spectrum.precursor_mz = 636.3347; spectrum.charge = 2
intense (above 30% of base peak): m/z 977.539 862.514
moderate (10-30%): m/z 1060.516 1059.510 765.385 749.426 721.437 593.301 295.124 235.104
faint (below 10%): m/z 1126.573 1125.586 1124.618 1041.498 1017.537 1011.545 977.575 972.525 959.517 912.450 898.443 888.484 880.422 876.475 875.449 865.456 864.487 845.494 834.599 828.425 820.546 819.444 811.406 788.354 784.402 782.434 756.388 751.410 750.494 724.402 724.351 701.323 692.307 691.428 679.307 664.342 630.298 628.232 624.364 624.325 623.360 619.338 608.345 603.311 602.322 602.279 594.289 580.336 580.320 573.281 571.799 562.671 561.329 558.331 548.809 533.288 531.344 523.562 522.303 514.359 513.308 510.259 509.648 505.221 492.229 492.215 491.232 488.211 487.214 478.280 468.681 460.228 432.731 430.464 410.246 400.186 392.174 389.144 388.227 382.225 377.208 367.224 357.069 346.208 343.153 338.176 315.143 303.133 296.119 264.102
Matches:
1) LVTAHGGLIDFE | 99%
PTMs: none
Theoretical neutral mass: 1270.6558 Da
Cleavages seen: 6 of 11
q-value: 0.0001
Source protein: histidine kinase (CCNA_01814, A0A0H3C7H1)
Species: Caulobacter vibrioides
Observed mass: 1270.655 Da
Specificity: one end was not made by the enzyme
Order not fixed by the main ion series: L1-V2, T3-H5, G6-L8
Peak identities:
522.303 → b5+
721.437 → a8+
749.426 → b8+
862.514 → b9+
977.539 → b10+
1041.498 → y10-H2O+
1059.510 → y10+
1060.516 → y10+ isotope
1124.618 → b11+

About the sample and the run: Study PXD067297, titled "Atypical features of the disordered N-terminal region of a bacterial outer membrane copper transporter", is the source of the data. The biological material was derived from Caulobacter vibrioides NA1000. Sample details: strain: NA1000; medium: PYE. The protease here was trypsin. Acquisition instrument: timsTOF Pro.